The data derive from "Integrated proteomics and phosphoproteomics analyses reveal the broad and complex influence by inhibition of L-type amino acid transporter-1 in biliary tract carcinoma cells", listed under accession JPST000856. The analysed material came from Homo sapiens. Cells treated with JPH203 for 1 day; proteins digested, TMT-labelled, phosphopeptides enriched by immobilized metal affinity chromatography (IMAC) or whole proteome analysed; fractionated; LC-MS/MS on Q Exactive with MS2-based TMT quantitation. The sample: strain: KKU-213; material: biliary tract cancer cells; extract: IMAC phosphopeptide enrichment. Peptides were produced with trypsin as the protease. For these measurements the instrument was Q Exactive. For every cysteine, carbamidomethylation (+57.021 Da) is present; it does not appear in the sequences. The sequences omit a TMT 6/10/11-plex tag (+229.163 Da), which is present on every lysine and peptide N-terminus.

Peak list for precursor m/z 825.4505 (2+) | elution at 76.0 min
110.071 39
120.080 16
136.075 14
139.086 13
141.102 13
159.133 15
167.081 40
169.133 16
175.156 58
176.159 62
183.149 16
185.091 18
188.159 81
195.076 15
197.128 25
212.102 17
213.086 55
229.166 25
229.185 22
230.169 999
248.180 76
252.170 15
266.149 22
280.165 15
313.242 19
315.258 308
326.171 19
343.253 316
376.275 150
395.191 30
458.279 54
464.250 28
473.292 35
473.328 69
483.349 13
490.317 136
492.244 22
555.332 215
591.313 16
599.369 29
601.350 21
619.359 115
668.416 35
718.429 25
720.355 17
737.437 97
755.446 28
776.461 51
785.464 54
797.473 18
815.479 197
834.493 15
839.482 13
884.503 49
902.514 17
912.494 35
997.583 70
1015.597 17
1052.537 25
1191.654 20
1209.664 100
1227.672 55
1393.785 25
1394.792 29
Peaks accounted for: 230.169 is cleaved tag | 343.253 is b1 | 315.258 is a1 | 555.332 is b3 | 815.479 is y5 | 376.275 is y1 | 490.317 is y2 | 619.359 is y3 | 1209.664 is y9-H3PO4 | 737.437 is b5-H3PO4 | 997.583 is y7-H3PO4 | 213.086 is internal PD | 776.461 is prec-H3PO4^2 | 884.503 is y6-H3PO4 | 668.416 is b4 | 473.292 is y2-NH3 | 197.128 is internal PV | 718.429 is y4 | 601.350 is y3-H2O | 326.171 is internal PDL | 185.091 is internal PD-CO | 797.473 is y5-H2O | 169.133 is internal PV-CO | 834.493 is b6-H3PO4
Rank 1: LPDLS(+79.97)PVENK
ID confidence: 99%
Backbone bonds with an ion: 8 of 9
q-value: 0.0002
Observed mass: 1648.886 Da
Residues the ladder does not order: P2-D3